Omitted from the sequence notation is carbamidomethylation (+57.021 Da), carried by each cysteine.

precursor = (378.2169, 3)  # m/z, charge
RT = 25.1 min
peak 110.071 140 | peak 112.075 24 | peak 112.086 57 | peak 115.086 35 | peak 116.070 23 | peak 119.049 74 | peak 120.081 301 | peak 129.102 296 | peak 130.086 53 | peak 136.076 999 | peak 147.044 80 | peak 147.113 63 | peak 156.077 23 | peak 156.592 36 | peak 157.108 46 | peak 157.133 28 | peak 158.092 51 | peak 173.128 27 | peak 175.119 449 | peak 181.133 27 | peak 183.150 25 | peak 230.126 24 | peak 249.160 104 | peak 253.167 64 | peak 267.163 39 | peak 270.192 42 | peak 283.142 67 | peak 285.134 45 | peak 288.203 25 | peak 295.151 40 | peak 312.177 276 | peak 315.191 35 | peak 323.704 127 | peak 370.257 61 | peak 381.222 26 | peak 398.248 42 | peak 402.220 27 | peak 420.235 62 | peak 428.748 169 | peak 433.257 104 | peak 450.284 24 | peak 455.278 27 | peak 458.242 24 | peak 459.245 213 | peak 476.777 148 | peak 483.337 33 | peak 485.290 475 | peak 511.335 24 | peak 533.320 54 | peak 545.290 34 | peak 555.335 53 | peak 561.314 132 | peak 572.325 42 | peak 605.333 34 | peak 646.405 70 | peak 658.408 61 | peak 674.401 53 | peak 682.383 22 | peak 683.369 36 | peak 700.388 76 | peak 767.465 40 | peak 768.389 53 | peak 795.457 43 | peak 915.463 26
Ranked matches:
1) YLRQLFHR, probability 0.99
Modified residues: none; Formula: C53H81N17O11; Precursor mass error: -1.1 ppm; Explained intensity: 71%; Measured neutral mass: 1131.629 Da
Annotated peaks:
110.071,H immonium
112.086,R-NH3 immonium
120.081,F immonium
136.076,Y immonium
156.592,y2++
157.108,y1-H2O
158.092,y1-NH3
175.119,y1
230.126,y3++
249.160,a2
270.192,internal LR
285.134,internal FH
295.151,y2-NH3
312.177,y2
398.248,internal LRQ
420.235,y6-NH3++
428.748,y6++
433.257,b3
459.245,y3
476.777,y7-NH3++
485.290,y7++
511.335,internal LRQL
533.320,a4
561.314,b4
572.325,y4
646.405,a5
674.401,b5
700.388,y5

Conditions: Recorded for this sample: run type: standard. Frag. method: HCD. These are synthetic peptides, not a digest.